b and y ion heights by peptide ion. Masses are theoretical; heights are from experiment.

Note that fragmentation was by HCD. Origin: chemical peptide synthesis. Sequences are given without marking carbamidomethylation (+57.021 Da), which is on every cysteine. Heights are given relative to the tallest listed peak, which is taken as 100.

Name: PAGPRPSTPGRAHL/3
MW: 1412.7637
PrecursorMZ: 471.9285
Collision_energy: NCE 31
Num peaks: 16
132.1019 7 y(1)
169.0972 10 b(2)
226.1186 3 b(3)
240.1399 1 b(5)²⁺
325.6903 11 y(6)²⁺
382.7061 5 b(8)²⁺
537.7938 2 b(11)²⁺
553.3205 2 y(5)
594.8334 7 y(11)²⁺
623.3442 68 y(12)²⁺
641.8418 8 b(13)²⁺
650.3733 19 y(6)
658.8627 100 y(13)²⁺
663.3573 2 b(7)
764.4050 3 b(8)
935.5057 3 y(9)

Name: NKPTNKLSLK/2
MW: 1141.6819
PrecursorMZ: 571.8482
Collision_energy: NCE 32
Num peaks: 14
147.1128 9 y(1)
243.1452 14 b(2)
260.1969 3 y(2)
347.2289 3 y(3)
441.2456 5 b(4)
442.2534 1 b(8)²⁺
450.7793 16 y(8)²⁺
460.3130 3 y(4)
514.8268 5 y(9)²⁺
683.3835 1 b(6)
702.4509 2 y(6)
803.4985 3 y(7)
900.5513 100 y(8)
996.5837 2 b(9)

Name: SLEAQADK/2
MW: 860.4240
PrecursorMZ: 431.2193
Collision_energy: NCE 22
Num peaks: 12
147.1128 1 y(1)
201.1234 33 b(2)
262.1397 2 y(2)
330.1660 5 b(3)
331.1612 1 y(6)²⁺
333.1768 4 y(3)
387.7032 5 y(7)²⁺
401.2031 1 b(4)
461.2354 4 y(4)
532.2725 23 y(5)
661.3151 100 y(6)
774.3992 2 y(7)

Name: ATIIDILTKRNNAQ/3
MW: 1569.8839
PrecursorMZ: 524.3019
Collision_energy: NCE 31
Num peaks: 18
173.0921 24 b(2)
286.1761 4 b(3)
365.7014 5 y(6)²⁺
399.2602 1 b(4)
416.2252 12 y(7)²⁺
472.7672 22 y(8)²⁺
514.2871 1 b(5)
529.3093 31 y(9)²⁺
586.8228 78 y(10)²⁺
602.3005 19 y(5)
643.3647 100 y(11)²⁺
699.9068 60 y(12)²⁺
730.3954 11 y(6)
750.4307 8 y(13)²⁺
831.4431 22 y(7)
944.5272 11 y(8)
1057.6113 1 y(9)
1172.6382 4 y(10)

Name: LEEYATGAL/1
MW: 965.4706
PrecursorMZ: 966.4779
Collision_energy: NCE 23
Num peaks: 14
203.1390 2 y(2)
243.1339 9 b(2)
260.1605 3 y(3)
361.2082 14 y(4)
372.1765 18 b(3)
432.2453 24 y(5)
535.2399 16 b(4)
595.3086 16 y(6)
606.2770 45 b(5)
707.3246 39 b(6)
724.3512 10 y(7)
764.3461 33 b(7)
835.3832 100 b(8)
853.3938 3 y(8)